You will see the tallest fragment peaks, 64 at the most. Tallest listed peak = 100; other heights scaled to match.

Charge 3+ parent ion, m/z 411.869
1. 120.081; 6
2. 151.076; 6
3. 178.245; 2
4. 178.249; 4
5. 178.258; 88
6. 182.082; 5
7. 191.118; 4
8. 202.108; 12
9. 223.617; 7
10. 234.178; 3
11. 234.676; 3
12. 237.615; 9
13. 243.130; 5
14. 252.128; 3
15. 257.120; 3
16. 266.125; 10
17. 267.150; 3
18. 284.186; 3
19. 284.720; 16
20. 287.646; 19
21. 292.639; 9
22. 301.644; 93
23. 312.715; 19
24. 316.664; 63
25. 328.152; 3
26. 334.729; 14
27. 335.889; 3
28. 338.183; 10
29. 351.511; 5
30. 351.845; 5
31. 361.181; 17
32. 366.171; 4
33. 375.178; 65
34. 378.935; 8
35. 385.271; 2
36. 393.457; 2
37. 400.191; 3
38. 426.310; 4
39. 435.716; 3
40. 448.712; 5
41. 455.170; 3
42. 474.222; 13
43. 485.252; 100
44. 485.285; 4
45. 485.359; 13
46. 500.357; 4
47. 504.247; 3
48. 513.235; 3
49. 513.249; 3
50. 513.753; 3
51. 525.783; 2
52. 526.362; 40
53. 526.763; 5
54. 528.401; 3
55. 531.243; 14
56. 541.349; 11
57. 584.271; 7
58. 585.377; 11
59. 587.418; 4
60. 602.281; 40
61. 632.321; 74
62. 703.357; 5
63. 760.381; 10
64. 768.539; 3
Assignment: AHHGAGAFFRY (0.99)
Modified residues: none
Elemental formula: C58H76N18O13
Explained intensity: 61%
Bond coverage: 7 of 10
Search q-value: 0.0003
Source protein: Zinc finger protein ZIC 1 (ZIC1, Q15915)
Species: Homo sapiens
Precursor neutral mass: 1232.585 Da
Fragment matches:
485.252	y3
301.644	b7²⁺
632.321	y4
375.178	b8²⁺
316.664	y4²⁺
602.281	b7
531.243	b6
474.222	b5
338.183	y2
760.381	y6
266.125	b6²⁺
237.615	b5²⁺
292.639	b7-H2O²⁺
584.271	b7-H2O
120.081	immonium F
526.763	b10²⁺
243.130	y3²⁺
448.712	b9²⁺
703.357	y5
182.082	y1
366.171	b8-H2O²⁺
513.235	b6-H2O
513.753	y9²⁺ isotope
257.120	b6-H2O²⁺
513.249	y9²⁺
328.152	b3-H2O

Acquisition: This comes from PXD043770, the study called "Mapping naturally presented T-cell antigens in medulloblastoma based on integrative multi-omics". The sample was sourced from Homo sapiens. Recorded for this sample: material: brain tumor tissue; clinical group: medulloblastoma; extract: HLA class I immunoprecipitation (W6/32). The peptides went into the measurement without being digested by a protease. Acquisition details: instrument Orbitrap Fusion Lumos, fragmentation CID.